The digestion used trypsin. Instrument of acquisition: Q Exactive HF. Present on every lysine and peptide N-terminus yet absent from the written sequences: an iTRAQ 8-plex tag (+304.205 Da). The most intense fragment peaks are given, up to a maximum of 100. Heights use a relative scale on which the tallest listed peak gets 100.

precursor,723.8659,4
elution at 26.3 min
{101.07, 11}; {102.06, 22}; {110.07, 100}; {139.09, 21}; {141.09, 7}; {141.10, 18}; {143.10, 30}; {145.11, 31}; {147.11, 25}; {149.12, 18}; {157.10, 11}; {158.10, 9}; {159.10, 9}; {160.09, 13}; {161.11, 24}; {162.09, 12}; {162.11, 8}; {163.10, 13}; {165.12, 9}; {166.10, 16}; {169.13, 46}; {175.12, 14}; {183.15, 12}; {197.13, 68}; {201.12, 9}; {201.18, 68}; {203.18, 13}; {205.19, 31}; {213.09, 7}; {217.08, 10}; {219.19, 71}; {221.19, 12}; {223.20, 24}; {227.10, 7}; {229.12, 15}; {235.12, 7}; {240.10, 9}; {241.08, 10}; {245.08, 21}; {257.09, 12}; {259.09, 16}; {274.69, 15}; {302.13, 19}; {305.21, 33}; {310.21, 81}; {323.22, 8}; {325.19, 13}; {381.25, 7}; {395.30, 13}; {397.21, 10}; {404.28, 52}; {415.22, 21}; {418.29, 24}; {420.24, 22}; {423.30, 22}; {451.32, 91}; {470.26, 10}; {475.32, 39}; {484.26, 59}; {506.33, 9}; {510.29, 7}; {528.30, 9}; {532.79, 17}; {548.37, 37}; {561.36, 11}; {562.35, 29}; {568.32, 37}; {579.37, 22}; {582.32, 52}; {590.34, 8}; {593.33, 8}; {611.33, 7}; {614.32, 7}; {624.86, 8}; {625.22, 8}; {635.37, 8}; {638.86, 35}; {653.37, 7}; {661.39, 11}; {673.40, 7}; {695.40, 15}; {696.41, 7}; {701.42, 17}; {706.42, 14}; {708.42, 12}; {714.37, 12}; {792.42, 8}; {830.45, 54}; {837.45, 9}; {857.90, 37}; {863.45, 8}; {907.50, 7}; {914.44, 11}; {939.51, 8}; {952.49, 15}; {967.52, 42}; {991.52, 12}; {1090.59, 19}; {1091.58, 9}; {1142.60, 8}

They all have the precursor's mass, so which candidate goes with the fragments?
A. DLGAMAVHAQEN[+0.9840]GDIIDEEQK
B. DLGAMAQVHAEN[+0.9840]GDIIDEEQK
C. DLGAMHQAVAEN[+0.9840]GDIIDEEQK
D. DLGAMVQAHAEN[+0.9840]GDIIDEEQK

Best fit: B
b and y ions with a match: 13 for A, 16 for B, 13 for C and 14 for D.

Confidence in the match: probable
Annotation: immonium H (110.07); y1 (451.32); b14 2+ (857.90); cleaved tag (305.21); a3 (562.35); b1 (420.24); y2 (579.37); immonium E (102.06); b8 (1090.59); y5 (952.49); b7 (991.52); b11 2+ (714.37); y3 (708.42); b4 (661.39); immonium Q (101.07); y2-H2O (561.36); b15 2+ (914.44); y4 (837.45); b3 (590.34); b5 (792.42); b6 (863.45); b9 2+ (614.32)